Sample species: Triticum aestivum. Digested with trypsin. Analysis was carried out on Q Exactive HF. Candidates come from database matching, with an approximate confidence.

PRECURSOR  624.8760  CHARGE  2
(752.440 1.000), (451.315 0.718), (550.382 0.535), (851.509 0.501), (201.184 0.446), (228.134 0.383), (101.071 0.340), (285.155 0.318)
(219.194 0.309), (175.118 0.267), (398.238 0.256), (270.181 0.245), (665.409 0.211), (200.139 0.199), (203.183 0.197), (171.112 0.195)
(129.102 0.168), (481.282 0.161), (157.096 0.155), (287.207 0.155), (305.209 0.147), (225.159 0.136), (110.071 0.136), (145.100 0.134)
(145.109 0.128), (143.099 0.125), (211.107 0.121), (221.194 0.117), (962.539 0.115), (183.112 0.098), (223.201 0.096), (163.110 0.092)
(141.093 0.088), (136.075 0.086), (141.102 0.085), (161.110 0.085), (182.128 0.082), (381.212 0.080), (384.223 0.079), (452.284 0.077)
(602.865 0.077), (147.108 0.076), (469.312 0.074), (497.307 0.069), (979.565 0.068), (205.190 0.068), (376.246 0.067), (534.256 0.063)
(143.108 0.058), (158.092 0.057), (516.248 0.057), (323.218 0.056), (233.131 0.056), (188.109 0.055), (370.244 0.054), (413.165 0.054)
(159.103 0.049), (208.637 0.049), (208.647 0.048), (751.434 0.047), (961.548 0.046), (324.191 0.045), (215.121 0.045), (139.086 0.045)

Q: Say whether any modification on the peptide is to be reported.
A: Yes, the peptide has an iTRAQ 8-plex tag on K9.

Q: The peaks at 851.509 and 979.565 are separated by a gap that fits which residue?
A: The peaks are 128.056 apart, matching glutamine (Q) with residue mass 128.059.

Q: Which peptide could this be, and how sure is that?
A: LGVQVSDVK(+304.21)
Chance of being right: 99%

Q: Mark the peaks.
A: immonium Q 101.071, internal-GV-28 129.102, internal-GV 157.096, b2 171.112, internal-VQ-28 200.139, internal-VQ 228.134, b3 270.181, internal-GVQ 285.155, tag ion 305.209, a4 370.244, b4-17 381.212, internal-GVQV 384.223, b4 398.238, y1 451.315, a5 469.312, y6-18(2+) 481.282, b5 497.307, y2 550.382, y3 665.409, y4 752.440, y5 851.509, y6-18 961.548, y6-17 962.539, y6 979.565